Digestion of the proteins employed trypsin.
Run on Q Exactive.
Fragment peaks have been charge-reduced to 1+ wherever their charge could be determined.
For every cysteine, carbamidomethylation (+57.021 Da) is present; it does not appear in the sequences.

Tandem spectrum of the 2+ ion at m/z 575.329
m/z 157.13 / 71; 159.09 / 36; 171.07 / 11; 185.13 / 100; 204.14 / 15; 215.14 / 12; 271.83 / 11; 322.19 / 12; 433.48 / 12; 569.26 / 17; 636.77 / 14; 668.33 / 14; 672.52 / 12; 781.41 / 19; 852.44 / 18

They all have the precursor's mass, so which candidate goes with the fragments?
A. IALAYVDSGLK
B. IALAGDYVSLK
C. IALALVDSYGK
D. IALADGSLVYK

C - IALALVDSYGK. Per candidate, the matched b and y ions number 3 for A, 3 for B, 6 for C and 3 for D.

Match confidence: confident
Peak labels: 157.13: a2, 185.13: b2, 204.14: y2, 569.26: y5, 668.33: y6, 781.41: y7, 852.44: y8